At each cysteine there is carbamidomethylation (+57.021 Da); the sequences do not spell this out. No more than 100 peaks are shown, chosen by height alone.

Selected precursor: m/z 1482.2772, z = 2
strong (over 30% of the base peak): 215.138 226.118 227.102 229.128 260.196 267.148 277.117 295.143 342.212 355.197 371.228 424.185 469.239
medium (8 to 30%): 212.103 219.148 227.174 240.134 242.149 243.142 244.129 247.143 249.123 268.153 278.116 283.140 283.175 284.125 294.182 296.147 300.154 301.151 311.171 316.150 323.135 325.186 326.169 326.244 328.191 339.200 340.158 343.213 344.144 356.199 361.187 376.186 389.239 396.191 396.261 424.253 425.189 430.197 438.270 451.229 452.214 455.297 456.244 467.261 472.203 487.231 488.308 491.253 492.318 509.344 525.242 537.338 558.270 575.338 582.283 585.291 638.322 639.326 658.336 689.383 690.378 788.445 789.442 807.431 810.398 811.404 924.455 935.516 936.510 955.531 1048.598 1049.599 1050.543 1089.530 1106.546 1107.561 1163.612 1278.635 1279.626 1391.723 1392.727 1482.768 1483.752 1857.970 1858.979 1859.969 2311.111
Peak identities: 260.196: y2+, 389.239: y3+, 488.308: y4+, 575.338: y5+, 689.383: y6+, 788.445: y7+, 935.516: y8+, 1048.598: y9+, 1163.612: y10+, 1391.723: y12+, 1857.970: y16+, 295.143: b2+, 424.185: b3+, 638.322: b5+, 1106.546: b9+, 371.228: y3-H2O+, 1089.530: b9-NH3+, 267.148: a2+, 396.191: a3+, 283.140: VNS-H2O internal, 301.151: VNS internal, 316.150: SVE internal, 339.200: PQL internal, 340.158: NPQ internal, 344.144: DLD internal, 355.197: PEK internal, 361.187: FVN internal, 376.186: DIF internal, 456.244: TPEK internal, 467.261: PQLQ internal, 469.239: PEKN internal, 472.203: QDLD internal, 582.283: PQLQD internal, 268.153: a2+ M+1, 296.147: b2+ M+1, 356.199: PEK internal M+1, 425.189: b3+ M+1, 639.326: b5+ M+1, 789.442: y7+ M+1, 1049.599: y9+ M+1, 1392.727: y12+ M+1, 1858.979: y16+ M+1, 1859.969: y16+ M+2
Candidates, best first:
#1 FFEITPEKNPQLQDLDIFVNSVEIK, 98%
Chemical formula: C137H211N31O42
Theoretical neutral mass: 2962.5328 Da
Intensity explained: 50%
Cleavages seen: 14 of 24
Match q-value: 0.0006
Stretches of unproven order: I4-T5, P6-N9, P10-Q13, D14-L15, I24-K25

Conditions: The enzyme used for digestion was trypsin. Precursors were fragmented using HCD.